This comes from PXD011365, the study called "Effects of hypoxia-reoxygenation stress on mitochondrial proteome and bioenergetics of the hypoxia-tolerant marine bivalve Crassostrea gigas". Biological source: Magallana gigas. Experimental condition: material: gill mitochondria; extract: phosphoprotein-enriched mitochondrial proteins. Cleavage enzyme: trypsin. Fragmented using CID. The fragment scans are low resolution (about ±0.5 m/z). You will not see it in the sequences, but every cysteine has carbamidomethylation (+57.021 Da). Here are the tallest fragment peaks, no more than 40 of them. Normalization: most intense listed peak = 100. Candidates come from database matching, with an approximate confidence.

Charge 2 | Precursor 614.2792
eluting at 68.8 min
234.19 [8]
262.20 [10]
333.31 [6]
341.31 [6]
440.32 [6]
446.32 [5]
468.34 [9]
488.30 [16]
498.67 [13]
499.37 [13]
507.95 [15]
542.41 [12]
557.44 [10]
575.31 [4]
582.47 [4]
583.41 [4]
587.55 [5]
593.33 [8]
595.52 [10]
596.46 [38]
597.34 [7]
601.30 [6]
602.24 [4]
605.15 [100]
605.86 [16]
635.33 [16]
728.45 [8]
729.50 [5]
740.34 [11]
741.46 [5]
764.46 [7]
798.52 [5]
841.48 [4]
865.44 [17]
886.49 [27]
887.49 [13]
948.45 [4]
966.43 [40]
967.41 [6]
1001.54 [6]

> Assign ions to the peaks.
234.19: a2
262.20: y2 or b2
446.32: b4-18
488.30: y4
557.44: y9^2
575.31: b5-18
593.33: b5
605.15: precursor-18^2
635.33: y5
740.34: b6
741.46: b6 M+1
764.46: y6
865.44: y7
966.43: y8 or b8

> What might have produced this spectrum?
NFTTEFPEDK (prob. 99%)

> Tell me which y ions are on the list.
y4, y5, y6, y7 and y9.